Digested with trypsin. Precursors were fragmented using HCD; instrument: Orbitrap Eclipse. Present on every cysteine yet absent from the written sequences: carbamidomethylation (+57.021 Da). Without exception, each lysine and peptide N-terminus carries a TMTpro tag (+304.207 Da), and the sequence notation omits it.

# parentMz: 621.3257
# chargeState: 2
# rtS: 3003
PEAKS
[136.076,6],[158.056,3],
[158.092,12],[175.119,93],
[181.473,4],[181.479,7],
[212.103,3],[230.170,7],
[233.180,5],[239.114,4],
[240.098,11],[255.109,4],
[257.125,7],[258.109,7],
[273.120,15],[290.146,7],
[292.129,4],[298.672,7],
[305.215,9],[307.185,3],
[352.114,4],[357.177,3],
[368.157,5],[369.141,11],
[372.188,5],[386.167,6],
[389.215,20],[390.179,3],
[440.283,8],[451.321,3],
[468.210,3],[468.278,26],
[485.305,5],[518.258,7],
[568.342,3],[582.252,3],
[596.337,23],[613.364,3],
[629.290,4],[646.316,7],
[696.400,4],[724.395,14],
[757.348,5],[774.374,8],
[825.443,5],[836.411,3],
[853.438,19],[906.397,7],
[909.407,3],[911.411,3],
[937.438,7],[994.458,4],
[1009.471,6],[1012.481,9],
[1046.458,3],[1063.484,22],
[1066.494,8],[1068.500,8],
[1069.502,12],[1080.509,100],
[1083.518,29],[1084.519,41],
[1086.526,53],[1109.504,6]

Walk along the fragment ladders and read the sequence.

From precursor m/z 621.3257 and charge 2+, the neutral mass comes to 1240.637 Da.

Here is the y series, read from the C-terminus and starting from water plus a proton (19.018):
y1 175.119: +156.101 = R
y2 290.146: +115.027 = D
y3 389.215: +99.069 = V
y4 518.258: +129.043 = E
y5 646.316: +128.058 = Q
y6 774.374: +128.058 = Q
Subtract the last y ion from the whole peptide (MH+): 467.27 = Y with the terminal +304.21

Series: b; read from: N-terminus; start: a proton (1.007):
b1 468.278: +467.271 = Y with the terminal +304.21
b2 596.337: +128.059 = Q
b3 724.395: +128.058 = Q
b4 853.438: +129.043 = E
The whole peptide (MH+ - H2O) lies 370.20 above the last b ion, matching residues left unassigned

It matches YQQEVDR, which is 1240.637 Da by calculation.

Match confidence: secure
Peaks accounted for: y1 175.119, b1 468.278, b2 596.337, y3 389.215, b4 853.438, y2-NH3 273.120, b3 724.395, y1-NH3 158.092, whole tag 305.215, y6 774.374, a1 440.283, y5 646.316, y4 518.258, y2 290.146, internal QQE 386.167, immonium Y 136.076, y6-NH3 757.348, internal QQE-H2O 368.157, y3-NH3 372.188, a4 825.443, y5-NH3 629.290, a3 696.400, a2 568.342, internal QEV 357.177, b4-NH3 836.411